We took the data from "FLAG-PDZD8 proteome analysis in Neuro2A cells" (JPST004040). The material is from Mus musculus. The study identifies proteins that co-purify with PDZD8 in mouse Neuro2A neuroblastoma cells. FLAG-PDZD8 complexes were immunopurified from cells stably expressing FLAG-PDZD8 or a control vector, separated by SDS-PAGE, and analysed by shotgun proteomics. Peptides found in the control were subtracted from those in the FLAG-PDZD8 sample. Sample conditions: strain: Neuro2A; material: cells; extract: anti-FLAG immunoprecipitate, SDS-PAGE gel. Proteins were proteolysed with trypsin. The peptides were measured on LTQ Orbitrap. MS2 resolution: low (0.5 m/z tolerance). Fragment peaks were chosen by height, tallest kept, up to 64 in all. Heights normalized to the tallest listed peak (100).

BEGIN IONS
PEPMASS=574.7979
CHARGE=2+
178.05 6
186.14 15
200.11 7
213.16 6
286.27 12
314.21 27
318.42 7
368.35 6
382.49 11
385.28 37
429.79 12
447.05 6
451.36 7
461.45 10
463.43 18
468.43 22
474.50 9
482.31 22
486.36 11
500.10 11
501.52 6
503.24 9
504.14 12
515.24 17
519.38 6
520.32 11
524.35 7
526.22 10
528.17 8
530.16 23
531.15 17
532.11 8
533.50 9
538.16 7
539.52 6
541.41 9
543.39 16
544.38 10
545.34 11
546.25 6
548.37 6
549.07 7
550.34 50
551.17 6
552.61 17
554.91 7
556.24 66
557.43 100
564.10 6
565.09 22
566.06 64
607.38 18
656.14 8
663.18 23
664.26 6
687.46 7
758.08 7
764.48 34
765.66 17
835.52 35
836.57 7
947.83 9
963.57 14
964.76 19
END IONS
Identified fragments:
463.43	y4
550.34	y5 +S
764.48	y7 +TL
835.52	y8 +A
963.57	y9 +Q
482.31	y9²⁺
186.14	b2 +(cam)-GA
314.21	b3 +Q
385.28	b4 +A
486.36	b5 +T
368.35	b4-NH3
286.27	a3
566.06	prec-H2O²⁺
551.17	y5 isotope
765.66	y7 isotope
836.57	y8 isotope
Leading candidate: (cam)-GAQATLSNTTK
Chance of being right: 0.65
Observed mass: 1147.581 Da